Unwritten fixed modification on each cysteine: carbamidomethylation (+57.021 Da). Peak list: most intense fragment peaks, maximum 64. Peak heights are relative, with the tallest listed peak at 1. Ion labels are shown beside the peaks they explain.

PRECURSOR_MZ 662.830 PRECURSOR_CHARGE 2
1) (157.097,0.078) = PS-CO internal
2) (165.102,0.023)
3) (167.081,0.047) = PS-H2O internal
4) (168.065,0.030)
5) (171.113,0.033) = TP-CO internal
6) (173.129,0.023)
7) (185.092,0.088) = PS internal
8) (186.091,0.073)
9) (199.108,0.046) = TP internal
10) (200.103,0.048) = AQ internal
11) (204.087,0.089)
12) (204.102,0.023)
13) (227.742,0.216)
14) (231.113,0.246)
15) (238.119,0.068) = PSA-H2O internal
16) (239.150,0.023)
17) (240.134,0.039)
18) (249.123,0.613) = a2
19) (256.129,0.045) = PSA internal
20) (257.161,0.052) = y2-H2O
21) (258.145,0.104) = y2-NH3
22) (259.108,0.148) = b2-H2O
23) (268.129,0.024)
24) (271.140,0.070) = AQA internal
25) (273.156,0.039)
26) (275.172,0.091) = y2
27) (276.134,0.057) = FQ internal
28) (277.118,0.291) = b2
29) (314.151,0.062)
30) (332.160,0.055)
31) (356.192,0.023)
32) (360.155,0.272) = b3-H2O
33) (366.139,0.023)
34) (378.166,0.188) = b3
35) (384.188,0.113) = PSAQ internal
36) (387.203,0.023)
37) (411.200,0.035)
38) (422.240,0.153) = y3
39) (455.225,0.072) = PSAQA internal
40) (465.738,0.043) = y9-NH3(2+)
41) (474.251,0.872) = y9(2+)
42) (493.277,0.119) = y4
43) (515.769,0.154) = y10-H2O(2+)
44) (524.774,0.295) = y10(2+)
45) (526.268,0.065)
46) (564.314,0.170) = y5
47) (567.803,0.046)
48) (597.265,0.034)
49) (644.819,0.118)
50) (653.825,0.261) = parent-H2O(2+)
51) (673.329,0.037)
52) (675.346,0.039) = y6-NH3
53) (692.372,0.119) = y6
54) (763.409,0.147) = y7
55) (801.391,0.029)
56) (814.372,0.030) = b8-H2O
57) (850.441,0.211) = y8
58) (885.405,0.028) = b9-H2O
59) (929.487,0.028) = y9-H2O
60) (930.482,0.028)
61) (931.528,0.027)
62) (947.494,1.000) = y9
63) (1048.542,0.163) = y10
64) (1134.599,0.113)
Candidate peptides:
  EFTPSAQAAFQK (confident, 99%)
Matched intensity: 80%
Cleavages seen: 9 of 11
Observed mass: 1323.645 Da
Order taken from the database: E1-F2, Q11-K12

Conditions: Protease used: trypsin. Precursor fragmentation: HCD.